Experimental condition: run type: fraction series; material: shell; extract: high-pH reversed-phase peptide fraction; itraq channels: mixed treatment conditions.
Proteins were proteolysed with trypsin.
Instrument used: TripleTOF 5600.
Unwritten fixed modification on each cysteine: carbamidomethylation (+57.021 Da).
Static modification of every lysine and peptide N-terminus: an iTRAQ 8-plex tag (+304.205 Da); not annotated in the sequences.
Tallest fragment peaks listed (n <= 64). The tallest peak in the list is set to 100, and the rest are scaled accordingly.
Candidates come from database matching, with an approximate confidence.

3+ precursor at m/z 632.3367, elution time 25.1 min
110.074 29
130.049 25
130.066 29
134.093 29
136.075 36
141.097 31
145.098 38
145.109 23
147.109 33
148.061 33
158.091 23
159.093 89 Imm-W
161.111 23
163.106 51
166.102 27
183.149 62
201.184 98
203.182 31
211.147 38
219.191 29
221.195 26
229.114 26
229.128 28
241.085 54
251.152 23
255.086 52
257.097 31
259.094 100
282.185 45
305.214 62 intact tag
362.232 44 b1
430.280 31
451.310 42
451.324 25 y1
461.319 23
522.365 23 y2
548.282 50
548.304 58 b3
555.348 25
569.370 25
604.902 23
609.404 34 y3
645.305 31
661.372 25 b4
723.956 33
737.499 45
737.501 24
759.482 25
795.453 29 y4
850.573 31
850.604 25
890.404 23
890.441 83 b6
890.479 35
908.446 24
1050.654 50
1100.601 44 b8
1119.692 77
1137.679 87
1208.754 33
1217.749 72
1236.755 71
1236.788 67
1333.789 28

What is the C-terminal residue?
K = lysine.

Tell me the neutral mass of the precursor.
The expression (m/z − 1.00728) × 3 evaluates to 1893.988 Da.

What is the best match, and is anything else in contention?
{"GADLNDPLWSAK": "near certain, 99%"}